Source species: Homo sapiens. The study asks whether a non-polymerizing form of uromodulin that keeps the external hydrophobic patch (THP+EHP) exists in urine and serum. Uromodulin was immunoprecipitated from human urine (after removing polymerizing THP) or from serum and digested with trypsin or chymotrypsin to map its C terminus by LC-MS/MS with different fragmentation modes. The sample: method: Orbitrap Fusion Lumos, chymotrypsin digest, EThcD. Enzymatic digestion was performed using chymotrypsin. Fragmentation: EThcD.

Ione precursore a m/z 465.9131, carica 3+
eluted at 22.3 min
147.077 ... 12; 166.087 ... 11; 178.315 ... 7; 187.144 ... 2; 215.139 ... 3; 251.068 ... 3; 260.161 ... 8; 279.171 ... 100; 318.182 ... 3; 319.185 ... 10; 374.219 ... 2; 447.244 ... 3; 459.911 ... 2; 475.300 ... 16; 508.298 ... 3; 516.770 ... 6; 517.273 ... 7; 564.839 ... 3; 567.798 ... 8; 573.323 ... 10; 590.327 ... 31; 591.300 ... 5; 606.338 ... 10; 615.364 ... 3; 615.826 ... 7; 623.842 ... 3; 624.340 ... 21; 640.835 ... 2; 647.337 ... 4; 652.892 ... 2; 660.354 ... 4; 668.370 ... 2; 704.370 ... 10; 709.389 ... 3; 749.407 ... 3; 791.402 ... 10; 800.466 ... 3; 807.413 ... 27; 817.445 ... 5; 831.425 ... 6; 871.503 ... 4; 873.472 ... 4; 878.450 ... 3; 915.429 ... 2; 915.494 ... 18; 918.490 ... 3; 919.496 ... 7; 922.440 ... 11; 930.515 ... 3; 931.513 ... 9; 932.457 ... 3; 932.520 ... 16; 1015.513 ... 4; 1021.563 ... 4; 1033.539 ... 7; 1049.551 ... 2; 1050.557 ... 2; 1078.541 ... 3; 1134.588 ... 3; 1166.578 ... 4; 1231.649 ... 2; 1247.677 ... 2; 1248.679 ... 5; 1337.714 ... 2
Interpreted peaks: c5 (590.327), z7 (807.413), c4 (475.300), z8 (922.440), c6 (704.370), y10++ (591.300), z10+H (1166.578), z9 (1078.541), y6 (709.389), b2 (215.139), precursor-H2O+++ (459.911), a2 (187.144)
Candidate sequences:
1. TISRDNAKNTLY | probable, 90%
Chemical formula: C59H98N18O21
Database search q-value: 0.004
Measured neutral mass: 1394.717 Da
Residues whose order the peaks leave open: T1-I2, A7-Y12